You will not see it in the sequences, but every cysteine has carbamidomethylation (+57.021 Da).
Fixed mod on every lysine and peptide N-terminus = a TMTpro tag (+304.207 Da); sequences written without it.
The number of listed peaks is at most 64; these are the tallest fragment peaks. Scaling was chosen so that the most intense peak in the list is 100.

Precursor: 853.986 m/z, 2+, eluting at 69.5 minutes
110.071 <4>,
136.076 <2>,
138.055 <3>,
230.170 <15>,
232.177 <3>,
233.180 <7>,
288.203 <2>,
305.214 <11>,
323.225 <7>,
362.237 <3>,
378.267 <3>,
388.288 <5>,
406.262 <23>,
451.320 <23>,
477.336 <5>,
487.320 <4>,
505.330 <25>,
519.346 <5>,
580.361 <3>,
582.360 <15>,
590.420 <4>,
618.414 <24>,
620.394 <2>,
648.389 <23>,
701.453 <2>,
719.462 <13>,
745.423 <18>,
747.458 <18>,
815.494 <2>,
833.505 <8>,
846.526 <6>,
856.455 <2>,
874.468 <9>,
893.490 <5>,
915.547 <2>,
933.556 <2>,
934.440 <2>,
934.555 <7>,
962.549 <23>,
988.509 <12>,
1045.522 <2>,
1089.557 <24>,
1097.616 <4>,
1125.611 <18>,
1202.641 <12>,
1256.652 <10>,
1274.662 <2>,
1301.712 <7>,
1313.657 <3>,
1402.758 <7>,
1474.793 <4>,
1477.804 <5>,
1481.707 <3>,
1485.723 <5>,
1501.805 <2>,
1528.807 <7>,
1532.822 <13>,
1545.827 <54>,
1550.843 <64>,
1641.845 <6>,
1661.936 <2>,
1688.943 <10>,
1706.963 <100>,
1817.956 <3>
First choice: TVITNEYMK (0.99)
Molecular formula: C64[13C]14H129N13[15N]4O22S
Theoretical neutral mass: 1705.9570 Da
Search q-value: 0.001
Species: Rattus norvegicus
Measured neutral mass: 1705.957 Da
Order not fixed by the main ion series: none
Fragment assignments: 136.076 = imm. Y; 305.214 = whole tag; 378.267 = a1+; 406.262 = b1+; 451.320 = y1+; 477.336 = a2+; 487.320 = b2-H2O+; 505.330 = b2+; 582.360 = y2+; 590.420 = a3+; 618.414 = b3+; 701.453 = b4-H2O+; 719.462 = b4+; 745.423 = y3+; 815.494 = b5-H2O+; 833.505 = b5+; 856.455 = y4-H2O+; 874.468 = y4+; 934.555 = a6+; 962.549 = b6+; 988.509 = y5+; 1089.557 = y6+; 1097.616 = a7+; 1125.611 = b7+; 1202.641 = y7+; 1256.652 = b8+; 1301.712 = y8+; 1706.963 = prec+

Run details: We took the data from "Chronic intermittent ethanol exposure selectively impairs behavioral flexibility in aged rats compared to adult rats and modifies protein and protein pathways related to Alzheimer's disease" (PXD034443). Organism: Rattus norvegicus. Enzyme used for proteolysis: trypsin. The measurements were made on Q Exactive HF.